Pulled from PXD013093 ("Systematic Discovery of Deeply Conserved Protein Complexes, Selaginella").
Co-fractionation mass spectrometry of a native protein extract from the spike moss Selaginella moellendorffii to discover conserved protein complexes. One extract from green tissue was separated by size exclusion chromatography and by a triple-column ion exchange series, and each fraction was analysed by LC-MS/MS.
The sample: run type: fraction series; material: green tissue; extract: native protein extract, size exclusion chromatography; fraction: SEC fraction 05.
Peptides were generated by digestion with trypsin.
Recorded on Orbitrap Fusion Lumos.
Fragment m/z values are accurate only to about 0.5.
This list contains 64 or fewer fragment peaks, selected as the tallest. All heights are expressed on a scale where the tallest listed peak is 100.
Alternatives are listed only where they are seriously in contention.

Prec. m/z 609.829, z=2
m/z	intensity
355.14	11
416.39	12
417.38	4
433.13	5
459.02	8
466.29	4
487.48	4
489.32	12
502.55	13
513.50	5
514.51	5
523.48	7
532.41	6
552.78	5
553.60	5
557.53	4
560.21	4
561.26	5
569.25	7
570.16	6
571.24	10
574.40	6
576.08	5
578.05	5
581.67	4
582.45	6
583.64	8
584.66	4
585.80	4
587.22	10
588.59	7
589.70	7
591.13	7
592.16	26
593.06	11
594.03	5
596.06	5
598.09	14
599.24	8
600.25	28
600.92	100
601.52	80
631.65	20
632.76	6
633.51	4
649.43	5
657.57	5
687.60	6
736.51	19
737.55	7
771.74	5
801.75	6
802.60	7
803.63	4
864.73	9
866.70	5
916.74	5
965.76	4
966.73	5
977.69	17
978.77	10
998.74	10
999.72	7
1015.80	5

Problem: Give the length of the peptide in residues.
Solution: Length: 11 residues.

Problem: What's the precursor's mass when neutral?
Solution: In daltons, 1217.643, from (m/z − 1.00728) × 2.

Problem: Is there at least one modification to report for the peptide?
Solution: Yes, as follows: oxidation on M6.

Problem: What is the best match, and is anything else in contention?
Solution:
1) QILQSM[+15.9949]AQVGK - firm

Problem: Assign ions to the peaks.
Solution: 600.92: p-H2O^2; 736.51: y7; 977.69: y9; 502.55: y5; 489.32: y9^2; 355.14: b3; 978.77: y9+i; 998.74: b9-NH3; 864.73: y8; 737.55: y7+i; 999.72: b9-NH3+i; 649.43: y6; 1015.80: b9; 916.74: b8; 466.29: b4-NH3